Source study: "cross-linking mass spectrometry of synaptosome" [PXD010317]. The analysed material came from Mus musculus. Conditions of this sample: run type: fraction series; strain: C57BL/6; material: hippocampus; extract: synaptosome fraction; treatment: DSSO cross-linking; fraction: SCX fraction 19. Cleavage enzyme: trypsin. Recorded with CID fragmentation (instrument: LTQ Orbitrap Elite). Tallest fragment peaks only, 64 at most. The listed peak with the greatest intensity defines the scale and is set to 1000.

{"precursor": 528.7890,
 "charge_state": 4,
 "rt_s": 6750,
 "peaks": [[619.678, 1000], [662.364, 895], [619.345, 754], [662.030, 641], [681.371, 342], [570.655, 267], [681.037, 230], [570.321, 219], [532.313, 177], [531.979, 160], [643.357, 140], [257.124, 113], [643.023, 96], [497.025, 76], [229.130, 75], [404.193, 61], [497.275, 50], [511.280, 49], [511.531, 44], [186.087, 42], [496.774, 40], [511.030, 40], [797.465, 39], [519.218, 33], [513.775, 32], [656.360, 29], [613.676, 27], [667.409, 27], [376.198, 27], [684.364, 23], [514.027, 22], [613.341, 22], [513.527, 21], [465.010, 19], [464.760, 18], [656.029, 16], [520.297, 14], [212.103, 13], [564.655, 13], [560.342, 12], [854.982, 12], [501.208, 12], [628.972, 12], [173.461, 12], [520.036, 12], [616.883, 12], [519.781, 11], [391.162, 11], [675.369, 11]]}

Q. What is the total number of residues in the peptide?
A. 19 residues in total.

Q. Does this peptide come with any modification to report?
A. No, there is none to report.

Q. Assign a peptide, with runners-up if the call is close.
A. AGGAFDPYTLVRQPHTILR
Posterior probability: 0.99

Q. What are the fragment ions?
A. b3 (186.087); a4 (229.130); b4 (257.124); a5 (376.198); int GAFD (391.162); b5 (404.193); y17 4+ (496.774); y17 4+ isotope (497.025); y17 4+ 2nd isotope (497.275); b6-H2O (501.208); y18 4+ (511.030); y18 4+ isotope (511.280); y18 4+ 2nd isotope (511.531); b6 (519.218); y13 3+ (531.979); y13 3+ isotope (532.313); y9 2+ (560.342); y14 3+ (570.321); y14 3+ isotope (570.655); y10 2+ (616.883); y15 3+ (619.345); y15 3+ isotope (619.678); y16 3+ (643.023); y16 3+ isotope (643.357); y17 3+ (662.030); y17 3+ isotope (662.364); y11 2+ (667.409); y18 3+ (681.037); y18 3+ isotope (681.371); y13 2+ (797.465); y14 2+ (854.982)